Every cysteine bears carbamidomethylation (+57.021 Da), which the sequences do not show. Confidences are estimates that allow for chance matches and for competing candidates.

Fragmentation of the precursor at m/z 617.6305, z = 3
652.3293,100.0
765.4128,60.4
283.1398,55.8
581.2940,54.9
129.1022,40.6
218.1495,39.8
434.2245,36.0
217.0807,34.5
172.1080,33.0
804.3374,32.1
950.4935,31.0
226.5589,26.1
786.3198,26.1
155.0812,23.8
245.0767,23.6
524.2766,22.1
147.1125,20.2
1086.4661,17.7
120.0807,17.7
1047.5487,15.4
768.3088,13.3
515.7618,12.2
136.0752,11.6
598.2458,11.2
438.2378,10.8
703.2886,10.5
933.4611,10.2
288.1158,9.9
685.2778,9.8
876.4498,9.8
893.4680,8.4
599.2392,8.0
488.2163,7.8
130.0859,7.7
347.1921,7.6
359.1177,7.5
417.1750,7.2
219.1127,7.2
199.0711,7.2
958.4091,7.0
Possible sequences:
  DENKESTPGQIAFSEAK	99%
Modifications: none
Precursor error: +0.2 ppm
Bond coverage: 13 of 16
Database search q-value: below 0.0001
Specificity: one end was not made by the enzyme
Stretches of unproven order: D1-E2, K4-S6
Peak labels: 120.0807 is imm(F) | 129.1022 is y1-H2O | 130.0859 is y1-NH3 | 147.1125 is y1 | 155.0812 is PG internal | 217.0807 is a2 | 218.1495 is y2 | 219.1127 is AF internal | 245.0767 is b2 | 283.1398 is PGQ internal | 347.1921 is y3 | 359.1177 is b3 | 434.2245 is y4 | 438.2378 is y8-H2O²⁺ | 515.7618 is y10-NH3²⁺ | 524.2766 is y10²⁺ | 581.2940 is y5 | 598.2458 is b5-H2O | 652.3293 is y6 | 685.2778 is b6-H2O | 703.2886 is b6 | 765.4128 is y7 | 786.3198 is b7-H2O | 804.3374 is b7 | 876.4498 is y8-NH3 | 893.4680 is y8 | 933.4611 is y9-NH3 | 950.4935 is y9 | 958.4091 is b9 | 1047.5487 is y10 | 1086.4661 is b10

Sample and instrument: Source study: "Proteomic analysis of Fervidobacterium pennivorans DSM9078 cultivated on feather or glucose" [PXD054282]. The biological material was derived from Fervidobacterium pennivorans DSM 9078. Sample details: strain: DSM 9078; genome: CP003260. The protease used was trypsin. Acquisition instrument: Orbitrap Exploris 480.